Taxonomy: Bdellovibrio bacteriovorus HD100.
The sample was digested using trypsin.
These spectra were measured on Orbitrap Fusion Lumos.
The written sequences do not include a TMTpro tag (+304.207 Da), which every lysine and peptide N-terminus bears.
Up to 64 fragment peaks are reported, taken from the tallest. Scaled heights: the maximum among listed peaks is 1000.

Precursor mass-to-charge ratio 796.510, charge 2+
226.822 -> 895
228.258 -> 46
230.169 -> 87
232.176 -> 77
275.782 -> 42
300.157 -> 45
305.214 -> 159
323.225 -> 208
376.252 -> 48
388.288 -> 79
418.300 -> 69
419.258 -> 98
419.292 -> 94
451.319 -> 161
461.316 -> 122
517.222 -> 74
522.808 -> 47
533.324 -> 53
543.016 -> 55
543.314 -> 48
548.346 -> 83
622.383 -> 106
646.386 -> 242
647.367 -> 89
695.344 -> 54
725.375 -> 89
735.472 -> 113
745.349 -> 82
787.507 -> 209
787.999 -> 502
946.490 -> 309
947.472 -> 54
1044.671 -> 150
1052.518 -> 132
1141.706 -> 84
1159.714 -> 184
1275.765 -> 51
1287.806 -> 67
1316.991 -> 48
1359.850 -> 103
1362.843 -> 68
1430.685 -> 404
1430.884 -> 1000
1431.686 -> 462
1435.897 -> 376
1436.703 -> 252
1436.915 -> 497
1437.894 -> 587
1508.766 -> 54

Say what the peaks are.
451.319 is y1, 622.383 is y3, 735.472 is y4, 1044.671 is y7, 461.316 is b1, 548.346 is b2, 1141.706 is b8, 787.507 is p-H2O^2+, 787.999 is p-NH3^2+, 305.214 is tag ion

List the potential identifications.
1. RSPLVLGNK (prob. 0.95)

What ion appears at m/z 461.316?
m/z 461.316, ion b1, the first residue (R), charge 1+.